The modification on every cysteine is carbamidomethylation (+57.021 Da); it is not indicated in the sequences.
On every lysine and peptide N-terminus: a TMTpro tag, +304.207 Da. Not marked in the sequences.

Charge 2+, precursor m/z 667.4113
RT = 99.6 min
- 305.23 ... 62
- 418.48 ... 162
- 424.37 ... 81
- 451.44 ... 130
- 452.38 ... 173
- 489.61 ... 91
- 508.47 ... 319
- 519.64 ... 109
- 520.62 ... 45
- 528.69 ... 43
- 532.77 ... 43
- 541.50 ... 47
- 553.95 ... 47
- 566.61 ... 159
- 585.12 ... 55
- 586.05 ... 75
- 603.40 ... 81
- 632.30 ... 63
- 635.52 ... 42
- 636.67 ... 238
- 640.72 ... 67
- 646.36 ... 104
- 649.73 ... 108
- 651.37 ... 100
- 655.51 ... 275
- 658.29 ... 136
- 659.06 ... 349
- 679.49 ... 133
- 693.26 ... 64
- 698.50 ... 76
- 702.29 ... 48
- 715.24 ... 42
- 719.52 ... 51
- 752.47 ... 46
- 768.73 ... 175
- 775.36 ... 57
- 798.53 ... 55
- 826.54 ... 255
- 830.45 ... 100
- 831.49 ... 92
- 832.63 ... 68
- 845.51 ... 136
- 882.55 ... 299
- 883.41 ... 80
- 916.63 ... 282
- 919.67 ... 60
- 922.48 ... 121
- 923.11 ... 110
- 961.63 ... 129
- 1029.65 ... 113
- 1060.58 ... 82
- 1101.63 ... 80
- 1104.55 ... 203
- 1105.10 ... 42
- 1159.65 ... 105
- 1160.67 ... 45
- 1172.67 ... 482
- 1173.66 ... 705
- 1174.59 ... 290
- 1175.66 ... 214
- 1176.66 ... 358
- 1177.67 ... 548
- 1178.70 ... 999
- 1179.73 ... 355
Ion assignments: 698.50 = y6 | 845.51 = y7 | 916.63 = y8 | 418.48 = b1 | 489.61 = b2 | 636.67 = b3 | 961.63 = b6 | 1060.58 = b7 | 1159.65 = b8 | 658.29 = precursor-H2O²⁺ | 1160.67 = b8 iso1
Candidates:
1. LAFPVEVVR: 90%
Modifications: only the fixed ones; Chemical formula: C57[13C]7H105N13[15N]2O15; Matched intensity: 14%; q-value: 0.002; Order not fixed by the main ion series: P4-E6

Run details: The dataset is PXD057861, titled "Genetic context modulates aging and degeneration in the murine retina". The biological source of the sample is Mus musculus. Experimental condition: material: retina; mixed conditions: nine mouse strains at 4, 12 and 18 months, both sexes, plus pooled carrier channel. The proteins had been digested by trypsin. Precursors were fragmented using CID; instrument: Orbitrap Eclipse. Fragment tolerance: 0.5 m/z.